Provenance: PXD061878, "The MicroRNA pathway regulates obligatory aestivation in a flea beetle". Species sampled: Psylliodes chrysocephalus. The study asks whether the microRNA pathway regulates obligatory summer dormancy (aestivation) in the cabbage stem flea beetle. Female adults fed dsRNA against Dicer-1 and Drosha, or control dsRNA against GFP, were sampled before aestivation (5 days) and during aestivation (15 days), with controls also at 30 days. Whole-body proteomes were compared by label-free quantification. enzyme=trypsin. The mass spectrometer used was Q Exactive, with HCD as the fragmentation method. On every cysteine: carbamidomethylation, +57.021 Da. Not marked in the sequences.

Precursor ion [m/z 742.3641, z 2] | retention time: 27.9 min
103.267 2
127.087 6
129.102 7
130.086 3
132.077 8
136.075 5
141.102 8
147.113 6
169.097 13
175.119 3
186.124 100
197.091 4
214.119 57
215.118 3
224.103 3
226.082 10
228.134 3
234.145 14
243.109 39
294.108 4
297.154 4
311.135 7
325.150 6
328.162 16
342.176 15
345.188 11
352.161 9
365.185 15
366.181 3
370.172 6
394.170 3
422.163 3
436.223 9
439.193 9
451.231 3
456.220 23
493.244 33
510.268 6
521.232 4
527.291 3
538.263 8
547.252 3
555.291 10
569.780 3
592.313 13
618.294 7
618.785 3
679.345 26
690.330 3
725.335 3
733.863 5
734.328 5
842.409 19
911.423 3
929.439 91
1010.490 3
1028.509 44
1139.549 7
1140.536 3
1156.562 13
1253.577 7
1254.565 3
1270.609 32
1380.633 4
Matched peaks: 147.113 [y1], 234.145 [y2], 365.185 [y3], 436.223 [y4], 493.244 [y5], 592.313 [y6], 679.345 [y7], 842.409 [y8], 929.439 [y9], 1028.509 [y10], 1156.562 [y11], 1270.609 [y12], 214.119 [b2], 328.162 [b3], 456.220 [b4], 555.291 [b5], 129.102 [y1-H2O], 130.086 [y1-NH3], 911.423 [y9-H2O], 1010.490 [y10-H2O], 1139.549 [y11-NH3], 569.780 [y11-H2O^2], 1253.577 [y12-NH3], 197.091 [b2-NH3], 311.135 [b3-NH3], 439.193 [b4-NH3], 538.263 [b5-NH3], 186.124 [a2], 527.291 [a5], 228.134 [internal-QV], 243.109 [internal-NQ], 342.176 [internal-VNQ], 136.075 [Y immonium]
Best candidate: NVNQVSYSVGAMSK, 99%
Chemical formula: C62H102N18O22S; Calculated mass: 1482.7137 Da; Error: -0.0 ppm; Backbone bonds with an ion: 12 of 13; Protein: Myosin heavy chain, muscle (PSYICH_LOCUS1747, A0A9P0CBR1); Location: 415-428; Protein's organism: Psylliodes chrysocephalus; Observed mass: 1482.714 Da; Residues whose order the peaks leave open: N1-V2